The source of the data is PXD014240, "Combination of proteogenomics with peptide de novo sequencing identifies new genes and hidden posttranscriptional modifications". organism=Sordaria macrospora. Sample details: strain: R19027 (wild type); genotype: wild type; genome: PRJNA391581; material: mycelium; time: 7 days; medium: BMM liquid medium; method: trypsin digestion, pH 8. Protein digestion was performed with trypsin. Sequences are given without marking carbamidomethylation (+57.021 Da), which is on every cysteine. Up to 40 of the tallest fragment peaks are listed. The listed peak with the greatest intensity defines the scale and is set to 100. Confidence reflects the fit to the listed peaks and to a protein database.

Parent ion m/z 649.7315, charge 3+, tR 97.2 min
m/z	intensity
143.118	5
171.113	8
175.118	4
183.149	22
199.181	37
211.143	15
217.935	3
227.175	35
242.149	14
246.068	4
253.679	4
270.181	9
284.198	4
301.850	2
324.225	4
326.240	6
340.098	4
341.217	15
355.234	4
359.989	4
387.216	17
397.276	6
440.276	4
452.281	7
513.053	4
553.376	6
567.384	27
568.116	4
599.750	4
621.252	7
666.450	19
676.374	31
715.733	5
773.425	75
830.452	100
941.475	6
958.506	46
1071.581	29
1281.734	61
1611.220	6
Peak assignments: 175.118 y1 +R; 676.374 y5; 773.425 y6 +P; 387.216 y6^2+; 830.452 y7 +G; 958.506 y8 +Q; 1071.581 y9 +L; 1281.734 y11 +PI; 227.175 b2 +LI; 326.240 b3 +V; 397.276 b4 +A; 567.384 b6 +VA; 666.450 b7 +V; 941.475 y8-17; 199.181 a2; 143.118 internal VA-28; 171.113 internal VA; 183.149 internal PI-28; 211.143 internal PI; 242.149 internal LQ; 270.181 internal VAV; 324.225 internal PIL; 341.217 internal VAVA; 355.234 internal ILQ; 452.281 internal PILQ
Call: LIVAVAVPILQGPPYQLR
Probability: 99%
Other contenders: none in contention
Modified residues: none
Formula: C93H155N23O22
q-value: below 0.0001
Taxon: Sordaria macrospora